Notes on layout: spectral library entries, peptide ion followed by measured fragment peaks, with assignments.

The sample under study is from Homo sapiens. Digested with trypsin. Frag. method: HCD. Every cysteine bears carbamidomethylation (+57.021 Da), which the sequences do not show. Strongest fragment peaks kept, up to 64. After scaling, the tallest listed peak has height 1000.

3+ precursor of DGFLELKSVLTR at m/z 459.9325
<pre>
(119.053,12);
(120.082,1000) <imm. F>;
(127.051,78);
(129.103,479);
(130.087,30);
(145.061,105) <a2>;
(147.114,31);
(158.094,30) <y1-NH3>;
(159.114,33);
(173.057,73) <b2>;
(175.120,188) <y1>;
(176.108,18);
(177.102,61) <int. GF-CO>;
(189.125,17);
(197.129,36) <int. LT-H2O>;
(197.166,18);
(205.098,28) <int. GF>;
(215.083,52);
(215.140,208) <int. LT>;
(221.129,17);
(233.166,159) <int. FL-CO>;
(242.187,113) <int. LK>;
(243.079,17);
(243.135,240) <int. LE>;
(257.094,27);
(259.141,58) <y2-NH3>;
(260.198,29);
(261.161,76) <int. FL>;
(274.120,102);
(275.103,36);
(276.168,130) <y2>;
(285.088,51);
(299.062,13);
(318.182,14) <int. GFL>;
(320.125,88) <b3>;
(343.715,33) <y6-NH3²⁺>;
(352.227,54) <y6²⁺>;
(354.218,11);
(356.219,30) <int. LEL>;
(371.235,30);
(372.226,35) <y3-NH3>;
(389.252,364) <y3>;
(390.204,50) <int. FLE>;
(399.765,35) <y7-H2O²⁺>;
(408.771,112) <y7²⁺>;
(445.971,23);
(464.287,226) <y8-H2O²⁺>;
(473.294,69) <y8²⁺>;
(488.321,195) <y4>;
(511.825,15);
(512.328,32);
(527.218,14);
(529.835,267) <y9²⁺>;
(557.344,66) <y5-H2O>;
(575.354,864) <y5>;
(603.375,57) <y10²⁺>;
(603.869,30);
(631.880,37) <y11²⁺>;
(636.872,14);
(652.408,11);
(703.448,305) <y6>;
(816.534,165) <y7>;
(927.565,12) <y8-H2O>;
(945.575,96) <y8>
</pre>
Match confidence: 0.99

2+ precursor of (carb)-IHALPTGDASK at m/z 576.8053
<pre>
(110.070,775) <imm. H>;
(110.078,50);
(129.102,261) <a1>;
(130.086,135) <y1-NH3>;
(133.043,50);
(136.076,280);
(145.097,72);
(147.113,236) <y1>;
(157.134,61);
(159.092,102);
(166.061,141);
(173.092,55);
(175.119,54);
(181.109,52) <int. HA-CO>;
(201.123,47);
(204.135,45);
(209.104,252) <int. HA>;
(215.139,72);
(216.134,44) <y2-H2O>;
(223.155,94);
(234.122,86);
(234.143,124) <y2>;
(246.155,44);
(251.150,292);
(260.197,125);
(262.086,55);
(274.120,79);
(277.129,49);
(294.156,570) <b2>;
(297.156,53);
(299.114,203);
(304.177,119);
(305.182,217) <y3>;
(315.165,54);
(317.124,126);
(318.142,49);
(322.187,328) <int. HAL>;
(331.198,44);
(348.166,78);
(365.193,600) <b3>;
(371.156,142) <int. PTGD>;
(435.275,56);
(442.193,59) <int. PTGDA>;
(469.743,86);
(477.233,84) <y5>;
(478.279,156) <b4>;
(480.295,73);
(498.759,470) <y10²⁺>;
(529.226,48) <int. PTGDAS>;
(533.309,217);
(555.301,132);
(559.289,54);
(598.316,57);
(601.303,88);
(657.320,103) <y7-H2O>;
(675.331,1000) <y7>;
(714.391,75);
(743.432,57);
(744.428,106);
(788.414,388) <y8>;
(801.422,123);
(849.430,46);
(859.453,521) <y9>;
(882.481,76)
</pre>
Match confidence: 0.99

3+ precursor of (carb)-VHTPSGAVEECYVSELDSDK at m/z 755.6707
<pre>
(101.071,64) <int. GA-CO>;
(102.055,279) <imm. E>;
(110.072,104) <imm. H>;
(120.081,239);
(129.066,81) <int. GA>;
(129.103,195) <y1-H2O>;
(130.086,105) <y1-NH3>;
(133.043,181) <imm. C(cam)>;
(136.076,811) <imm. Y>;
(147.113,195) <y1>;
(169.097,79) <int. VS-H2O>;
(175.119,103);
(187.108,54) <int. VS>;
(201.123,56) <int. VE-CO>;
(205.097,72);
(217.082,99) <int. SE>;
(229.119,117) <int. VE>;
(235.144,77);
(241.082,96) <int. EE-H2O>;
(259.092,133) <int. EE>;
(260.197,66);
(262.139,94) <y2>;
(280.141,91) <b2>;
(296.106,84) <int. CY-CO>;
(310.104,74);
(324.101,56) <int. CY>;
(328.114,65);
(349.172,234) <y3>;
(381.188,320) <b3>;
(396.704,91) <b8²⁺>;
(401.113,71);
(461.225,87) <b9²⁺>;
(464.199,247) <y4>;
(525.749,52) <b10²⁺>;
(560.261,57) <y5-NH3>;
(577.284,230) <y5>;
(608.817,53);
(609.317,57);
(622.295,94) <b6>;
(650.324,58);
(675.321,71) <b7-H2O>;
(693.332,571) <b7>;
(706.325,175) <y6>;
(775.346,68) <y7-H2O>;
(787.408,69);
(792.401,502) <b8>;
(793.358,1000) <y7>;
(828.388,70);
(858.442,65);
(892.426,549) <y8>;
(921.442,256) <b9>;
(924.413,62);
(1007.482,70);
(1032.504,62);
(1050.487,180) <b10>;
(1055.490,311) <y9>;
(1071.476,76);
(1119.509,179);
(1137.610,51);
(1210.518,131) <b11>;
(1215.520,150) <y10>;
(1216.576,116);
(1217.620,91);
(1344.572,89) <y11>
</pre>
Match confidence: 0.99

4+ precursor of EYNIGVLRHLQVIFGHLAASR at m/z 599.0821
<pre>
(110.071,502) <imm. H>;
(120.080,140) <imm. F>;
(129.102,101);
(136.075,436) <imm. Y>;
(173.127,1000);
(175.118,486) <y1>;
(185.127,75) <int. LA>;
(187.070,93);
(200.138,327) <int. NI-CO>;
(201.122,126);
(202.085,87);
(228.133,97) <int. NI>;
(244.091,331);
(247.106,597);
(251.148,103) <int. HL>;
(265.116,533) <a2>;
(270.144,136);
(272.159,99);
(275.101,368) <b2-H2O>;
(284.007,126);
(293.111,101) <b2>;
(315.038,345);
(315.163,106);
(316.161,92) <y3-NH3>;
(327.686,121) <y6²⁺>;
(333.186,294) <y3>;
(343.158,116);
(389.143,671) <b3-H2O>;
(402.743,578);
(404.223,953) <y4>;
(407.156,126) <b3>;
(429.735,78) <y8²⁺>;
(432.172,81);
(438.781,97);
(452.275,436);
(459.286,76);
(471.986,100);
(508.817,226);
(517.307,722) <y5>;
(549.322,235);
(554.302,128);
(575.710,102);
(625.359,290) <y17³⁺>;
(637.899,99);
(653.352,222) <b11-H2O²⁺>;
(654.364,303) <y6>;
(671.416,306);
(700.448,298);
(702.889,229) <b12-H2O²⁺>;
(711.384,504) <y7>;
(711.900,88) <b12²⁺>;
(742.451,456);
(804.479,226);
(855.534,424);
(858.449,641) <y8>;
(937.531,263) <y17²⁺>;
(963.938,75);
(971.532,274) <y9>;
(972.520,100);
(1000.582,83);
(1052.279,76);
(1149.400,102);
(1693.352,90);
(1875.944,75)
</pre>
Match confidence: 0.99